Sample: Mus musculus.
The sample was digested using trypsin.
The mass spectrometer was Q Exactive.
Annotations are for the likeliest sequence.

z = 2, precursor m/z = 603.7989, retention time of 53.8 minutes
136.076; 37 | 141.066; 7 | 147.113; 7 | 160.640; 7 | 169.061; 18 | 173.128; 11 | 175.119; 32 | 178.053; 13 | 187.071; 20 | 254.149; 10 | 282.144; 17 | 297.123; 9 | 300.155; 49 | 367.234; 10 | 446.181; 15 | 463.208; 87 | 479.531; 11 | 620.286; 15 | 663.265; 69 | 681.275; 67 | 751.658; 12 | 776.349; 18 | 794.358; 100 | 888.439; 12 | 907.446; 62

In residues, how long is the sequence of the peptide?
A total of 9 residues.

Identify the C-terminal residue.
Arginine [R].

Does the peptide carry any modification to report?
Yes, the peptide carries dioxidation on W6 and carbamidomethylation on C7.

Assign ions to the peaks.
y(1) = 175.119 | y(3) = 463.208 | y(4) = 681.275 | y(5) = 794.358 | y(6) = 907.446 | b(2) = 187.071 | b(3) = 300.155 | y(3)-NH3 = 446.181 | y(4)-H2O = 663.265 | b(2)-H2O = 169.061 | b(3)-H2O = 282.144

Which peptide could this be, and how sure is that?
#1 EGLLLW[+31.9898]C[+57.0215]QR (fairly confident, 90%)

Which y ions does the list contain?
y1, y3, y4, y5 and y6.

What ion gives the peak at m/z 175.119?
Identity of m/z 175.119: y(1) - the last residue (R), charge 1+.